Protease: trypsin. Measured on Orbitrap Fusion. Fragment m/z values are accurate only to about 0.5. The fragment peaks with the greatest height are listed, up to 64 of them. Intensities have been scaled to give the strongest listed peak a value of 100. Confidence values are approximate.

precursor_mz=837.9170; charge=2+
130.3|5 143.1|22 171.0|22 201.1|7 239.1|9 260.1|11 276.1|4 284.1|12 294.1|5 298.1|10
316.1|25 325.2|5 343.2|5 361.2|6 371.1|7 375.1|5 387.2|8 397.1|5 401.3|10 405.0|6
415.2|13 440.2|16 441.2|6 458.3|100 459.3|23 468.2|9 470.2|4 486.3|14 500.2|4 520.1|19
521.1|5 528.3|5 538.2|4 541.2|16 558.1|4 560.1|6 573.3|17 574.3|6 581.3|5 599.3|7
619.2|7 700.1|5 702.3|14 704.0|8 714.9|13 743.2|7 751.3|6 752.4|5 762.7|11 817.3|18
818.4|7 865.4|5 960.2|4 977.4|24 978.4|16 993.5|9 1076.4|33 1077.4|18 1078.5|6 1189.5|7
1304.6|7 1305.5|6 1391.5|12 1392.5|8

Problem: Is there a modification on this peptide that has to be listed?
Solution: Yes. The peptide carries the following: carbamidomethylation on C8.

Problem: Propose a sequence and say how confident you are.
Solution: {"AVISDIVC(cam)DEDPTIK": "secure, 99%"}

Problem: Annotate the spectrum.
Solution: {"a_2": 143.1, "b_2": 171.0, "y_2": 260.1, "b_3": 284.1, "y_3": 361.2, "b_4": 371.1, "y_4-H2O": 440.2, "y_4": 458.3, "y_4 isotope": 459.3, "b_5-H2O": 468.2, "b_5": 486.3, "y_5": 573.3, "y_5 isotope": 574.3, "b_6-H2O": 581.3, "b_6": 599.3, "y_6": 702.3, "y_7": 817.3, "y_7 isotope": 818.4, "y_8-NH3": 960.2, "y_8": 977.4, "y_8 isotope": 978.4, "y_9": 1076.4, "y_9 isotope": 1077.4, "y_11": 1304.6, "y_11 isotope": 1305.5, "y_12": 1391.5, "y_12 isotope": 1392.5}

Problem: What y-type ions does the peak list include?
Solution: y2, y3, y4, y5, y6, y7, y8, y9, y11 and y12.

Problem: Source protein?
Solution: Arsenite methyltransferase (Tery_1991, Q113T2), residues 225 to 239.

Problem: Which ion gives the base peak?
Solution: That peak, m/z 458.3, is y_4: the last 4 residues (PTIK), charge 1+.